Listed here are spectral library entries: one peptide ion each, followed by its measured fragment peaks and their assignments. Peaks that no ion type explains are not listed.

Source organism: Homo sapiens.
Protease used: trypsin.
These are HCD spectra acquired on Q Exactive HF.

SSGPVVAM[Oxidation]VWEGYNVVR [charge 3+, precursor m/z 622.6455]
136.075	17 "Y immonium"
147.076	8 "a2"
155.081	6 "int(GP)"
159.091	57 "W immonium"
175.071	6 "b2"
175.118	14 "y1"
214.082	7 "b3-H2O"
219.079	10 "int(AM[Oxidation])"
254.149	6 "int(GPV)"
274.187	11 "y2"
286.152	8 "int(VW)"
316.127	6 "int(WE)"
318.147	18 "int(VAM[Oxidation])"
373.255	6 "y3"
400.216	6 "a5"
417.217	6 "int(VVAM[Oxidation])"
428.213	10 "b5"
487.297	22 "y4"
527.280	11 "b6"
598.318	11 "b7"
650.360	15 "y5"
707.382	100 "y6"
745.352	14 "b8"
818.412	12 "y7-H2O"
836.423	96 "y7"
844.421	13 "b9"
1022.501	52 "y8"
1121.569	17 "y9"
Probability correct: 0.99